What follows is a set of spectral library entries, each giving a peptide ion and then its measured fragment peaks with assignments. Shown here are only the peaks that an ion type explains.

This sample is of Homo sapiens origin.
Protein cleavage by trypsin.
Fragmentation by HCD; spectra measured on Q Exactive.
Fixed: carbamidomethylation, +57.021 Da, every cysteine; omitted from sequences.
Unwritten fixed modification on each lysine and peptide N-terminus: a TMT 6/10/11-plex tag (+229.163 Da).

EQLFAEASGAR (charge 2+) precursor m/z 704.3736
-----
102.055 48 imm. E
112.087 67 imm. R-NH3
120.081 99 imm. F
158.092 106 y1-NH3+
175.119 294 y1+
230.170 999 cleaved tag
286.152 47 y3-NH3+
331.218 73 a1+
359.212 135 b1+
461.245 128 y5+
487.270 162 b2+
572.361 50 a3+
600.355 164 b3+
661.327 67 y7+
747.423 146 b4+
808.398 91 y8+
818.470 179 b5+
921.481 66 y9+
947.502 113 b6+
1049.541 87 y10+
1233.641 67 b10+
-----
Conf.: 0.99

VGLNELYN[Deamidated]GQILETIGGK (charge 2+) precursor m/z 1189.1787
-----
136.076 42 imm. Y
230.171 999 cleaved tag
301.114 41 int. N[Deamidated]GQ
301.245 170 a1+
329.240 192 b1+
376.278 371 y1+
386.259 177 b2+
433.299 144 y2+
490.318 393 y3+
499.343 164 b3+
603.403 182 y4+
613.388 162 b4+
704.451 263 y5+
714.432 128 a5+
742.432 391 b5+
833.496 128 y6+
855.517 298 b6+
946.567 115 y7+
1018.583 200 b7+
1115.593 86 b8-H2O+
1133.605 445 b8+
1180.649 89 prec-NH3++
1244.745 347 y10+
1359.775 183 y11+
-----
Conf.: 0.99

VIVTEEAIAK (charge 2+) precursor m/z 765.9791
-----
230.171 999 cleaved tag
301.244 153 a1+
329.239 302 b1+
376.277 293 y1+
442.323 216 b2+
447.314 161 y2+
541.395 132 b3+
560.398 48 y3+
631.436 71 y4+
771.483 58 b5+
900.529 101 b6+
971.564 119 b7+
990.574 100 y7+
1089.634 89 y8+
1202.716 77 y9+
-----
Conf.: 0.99